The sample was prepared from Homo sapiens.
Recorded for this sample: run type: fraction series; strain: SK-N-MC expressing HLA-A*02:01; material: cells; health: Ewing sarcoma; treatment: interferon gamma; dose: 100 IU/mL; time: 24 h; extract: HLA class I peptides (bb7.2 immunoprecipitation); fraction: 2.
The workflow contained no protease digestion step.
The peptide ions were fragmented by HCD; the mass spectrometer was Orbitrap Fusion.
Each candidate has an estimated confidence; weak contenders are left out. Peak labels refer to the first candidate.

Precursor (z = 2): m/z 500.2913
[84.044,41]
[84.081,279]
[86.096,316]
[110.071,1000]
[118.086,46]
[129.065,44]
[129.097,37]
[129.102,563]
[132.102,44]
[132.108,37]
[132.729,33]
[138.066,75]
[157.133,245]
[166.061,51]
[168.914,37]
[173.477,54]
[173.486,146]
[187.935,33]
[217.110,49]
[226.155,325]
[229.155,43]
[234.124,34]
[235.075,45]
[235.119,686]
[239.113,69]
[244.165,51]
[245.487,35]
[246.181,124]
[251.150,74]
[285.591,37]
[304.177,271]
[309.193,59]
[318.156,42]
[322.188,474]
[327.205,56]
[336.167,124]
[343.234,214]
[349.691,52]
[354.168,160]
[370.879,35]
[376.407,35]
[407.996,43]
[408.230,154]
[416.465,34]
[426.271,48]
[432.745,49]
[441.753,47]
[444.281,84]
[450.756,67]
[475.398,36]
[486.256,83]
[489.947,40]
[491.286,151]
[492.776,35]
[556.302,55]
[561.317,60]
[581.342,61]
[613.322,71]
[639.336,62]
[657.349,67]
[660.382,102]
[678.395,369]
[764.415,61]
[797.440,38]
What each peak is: {"118.086": "y1", "246.181": "y2", "343.234": "y3", "444.281": "y4", "581.342": "y5", "678.395": "y6", "408.230": "y7²⁺", "322.188": "b3", "556.302": "b5", "657.349": "b6", "441.753": "b8²⁺", "229.155": "y2-NH3", "426.271": "y4-H2O", "660.382": "y6-H2O", "797.440": "y7-H2O", "304.177": "b3-H2O", "639.336": "b6-H2O", "432.745": "b8-H2O²⁺", "157.133": "a2", "491.286": "precursor-H2O²⁺", "226.155": "internal-PK", "235.119": "internal-HP", "239.113": "internal-HT", "251.150": "internal-LH", "309.193": "internal-TPK-H2O", "318.156": "internal-PHT-H2O", "327.205": "internal-TPK", "336.167": "internal-PHT", "561.317": "internal-PHTPK", "84.081": "immonium K-NH3", "86.096": "immonium L/I", "110.071": "immonium H"}
Sequences that fit:
#1 ALHPHTPKV, probability 0.99
Modifications: none | Elemental formula: C46H74N14O11 | Calculated monoisotopic mass: 998.5661 Da | Bonds covered: 7 of 8 | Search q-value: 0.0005 | Species: Homo sapiens | Measured neutral mass: 998.568 Da